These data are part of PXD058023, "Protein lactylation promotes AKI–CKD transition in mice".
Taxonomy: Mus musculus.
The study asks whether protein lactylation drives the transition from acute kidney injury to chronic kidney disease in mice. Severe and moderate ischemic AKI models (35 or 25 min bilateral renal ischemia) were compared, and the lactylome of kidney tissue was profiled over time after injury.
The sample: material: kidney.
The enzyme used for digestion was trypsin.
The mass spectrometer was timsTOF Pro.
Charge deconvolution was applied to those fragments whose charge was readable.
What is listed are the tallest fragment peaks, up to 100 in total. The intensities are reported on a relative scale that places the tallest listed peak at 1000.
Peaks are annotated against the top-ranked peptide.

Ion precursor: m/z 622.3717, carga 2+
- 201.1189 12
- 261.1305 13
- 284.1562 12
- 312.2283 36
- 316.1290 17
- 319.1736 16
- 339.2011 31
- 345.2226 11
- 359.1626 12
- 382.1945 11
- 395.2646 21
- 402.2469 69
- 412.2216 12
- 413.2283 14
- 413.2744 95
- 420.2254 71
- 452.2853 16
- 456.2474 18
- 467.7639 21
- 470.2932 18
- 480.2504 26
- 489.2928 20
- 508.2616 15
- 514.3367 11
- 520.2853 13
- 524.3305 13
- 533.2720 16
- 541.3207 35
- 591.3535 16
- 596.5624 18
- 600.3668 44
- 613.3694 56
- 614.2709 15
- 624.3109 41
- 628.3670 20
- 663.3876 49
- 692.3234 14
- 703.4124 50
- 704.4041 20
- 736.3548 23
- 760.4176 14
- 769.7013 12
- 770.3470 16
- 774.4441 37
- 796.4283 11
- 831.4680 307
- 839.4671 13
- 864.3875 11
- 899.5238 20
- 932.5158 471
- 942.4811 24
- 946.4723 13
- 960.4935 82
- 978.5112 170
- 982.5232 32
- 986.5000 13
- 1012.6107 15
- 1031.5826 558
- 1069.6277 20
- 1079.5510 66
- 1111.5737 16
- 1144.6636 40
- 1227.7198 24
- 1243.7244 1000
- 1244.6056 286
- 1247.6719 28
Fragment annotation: 345.2226: y3, 402.2469: y4, 703.4124: y6, 774.4441: y7, 831.4680: y8, 932.5158: y9, 1031.5826: y10, 1144.6636: y11, 312.2283: b3, 413.2744: b4, 470.2932: b5, 628.3670: b7, 899.5238: b9, 1012.6107: b10, 1069.6277: b11, 395.2646: b4-H2O, 452.2853: b5-H2O, 613.3694: precursor-H2O²⁺
Top hit: VIVTGASK[hydroxyisobutyryl]GIGR, probability 90%
Formula: C54H98N16O17
Monoisotopic mass: 1242.7296 Da
Explained intensity: 43%
Bond coverage: 11 of 11
Source protein: 11-beta-hydroxysteroid dehydrogenase 1 (Hsd11b1, P50172)
Measured neutral mass: 1242.729 Da
Order not fixed by the main ion series: none